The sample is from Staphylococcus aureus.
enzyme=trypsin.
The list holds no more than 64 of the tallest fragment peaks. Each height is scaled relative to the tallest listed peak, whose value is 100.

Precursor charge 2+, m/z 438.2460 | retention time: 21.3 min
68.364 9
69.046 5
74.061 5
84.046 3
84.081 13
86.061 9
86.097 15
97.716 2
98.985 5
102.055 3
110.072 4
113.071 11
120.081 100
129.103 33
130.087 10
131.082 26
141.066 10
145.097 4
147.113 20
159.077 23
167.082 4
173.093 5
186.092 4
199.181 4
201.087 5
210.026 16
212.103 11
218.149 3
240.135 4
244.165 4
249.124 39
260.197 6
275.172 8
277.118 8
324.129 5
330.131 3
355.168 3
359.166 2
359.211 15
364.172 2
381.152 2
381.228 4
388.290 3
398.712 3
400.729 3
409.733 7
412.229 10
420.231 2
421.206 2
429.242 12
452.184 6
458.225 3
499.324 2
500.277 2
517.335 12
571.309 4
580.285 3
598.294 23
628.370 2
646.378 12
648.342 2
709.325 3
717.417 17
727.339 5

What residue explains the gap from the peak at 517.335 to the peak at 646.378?
Measured gap 129.043 versus residue mass 129.043: a match to glutamate (E).

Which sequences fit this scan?
* GTAEEKIK - 0.99

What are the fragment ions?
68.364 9 unassigned
69.046 5 unassigned
74.061 5 Imm-T
84.046 3 Imm-E-H2O
84.081 13 Imm-K-NH3
86.061 9 unassigned
86.097 15 Imm-L/I
97.716 2 unassigned
98.985 5 unassigned
102.055 3 Imm-E
110.072 4 unassigned
113.071 11 unassigned
120.081 100 unassigned
129.103 33 y1-H2O
130.087 10 y1-NH3
131.082 26 a2
141.066 10 b2-H2O
145.097 4 unassigned
147.113 20 y1
159.077 23 b2
167.082 4 unassigned
173.093 5 unassigned
186.092 4 unassigned
199.181 4 unassigned
201.087 5 unassigned
210.026 16 unassigned
212.103 11 b3-H2O
218.149 3 unassigned
240.135 4 unassigned
244.165 4 unassigned
249.124 39 unassigned
260.197 6 y2
275.172 8 unassigned
277.118 8 unassigned
324.129 5 unassigned
330.131 3 int. AEE
355.168 3 unassigned
359.166 2 unassigned
359.211 15 y6++
364.172 2 unassigned
381.152 2 unassigned
381.228 4 unassigned
388.290 3 y3
398.712 3 unassigned
400.729 3 y7-H2O++
409.733 7 y7++
412.229 10 unassigned
420.231 2 unassigned
421.206 2 unassigned
429.242 12 p-H2O++
452.184 6 unassigned
458.225 3 int. AEEK
499.324 2 y4-H2O
500.277 2 unassigned
517.335 12 y4
571.309 4 unassigned
580.285 3 unassigned
598.294 23 unassigned
628.370 2 y5-H2O
646.378 12 y5
648.342 2 unassigned
709.325 3 unassigned
717.417 17 y6
727.339 5 unassigned
Probably co-isolated: FEGEHGAK/2 at m/z 437.71, with 218.149 is y2, 275.172 is y3, 277.118 is b2, 412.229 is y4, 598.294 is y6, 727.339 is y7